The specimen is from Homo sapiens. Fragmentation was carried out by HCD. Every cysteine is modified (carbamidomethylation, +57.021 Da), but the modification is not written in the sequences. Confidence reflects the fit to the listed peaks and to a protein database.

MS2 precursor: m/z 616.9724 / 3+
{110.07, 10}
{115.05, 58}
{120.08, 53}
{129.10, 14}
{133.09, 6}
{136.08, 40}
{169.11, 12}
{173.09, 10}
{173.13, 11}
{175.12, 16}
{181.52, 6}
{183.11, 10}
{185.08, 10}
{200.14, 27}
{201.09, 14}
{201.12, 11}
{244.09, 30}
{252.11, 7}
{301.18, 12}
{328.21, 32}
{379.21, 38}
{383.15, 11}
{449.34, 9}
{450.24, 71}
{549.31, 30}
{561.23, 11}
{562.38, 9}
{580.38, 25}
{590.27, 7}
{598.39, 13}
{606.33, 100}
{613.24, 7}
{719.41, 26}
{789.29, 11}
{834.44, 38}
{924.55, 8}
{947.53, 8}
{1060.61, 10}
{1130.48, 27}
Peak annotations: 110.07: imm(H), 115.05: b1, 120.08: imm(F), 136.08: imm(Y), 175.12: y1, 244.09: b2, 252.11: int. NH, 379.21: y3, 383.15: int. MNH, 450.24: y4, 549.31: y5, 606.33: y6, 719.41: y7, 789.29: b6, 834.44: y8, 947.53: y9, 1060.61: y10, 1130.48: b9
Potential peptides:
1. (carb)-AEYMNHLIDIGVAGFR (confidence 0.99)
Modifications: carbamylation on the N-terminus; Cleavages seen: 11 of 15; Precursor neutral mass: 1847.895 Da; Order not shown by the fragments: Y3-H6, G14-F15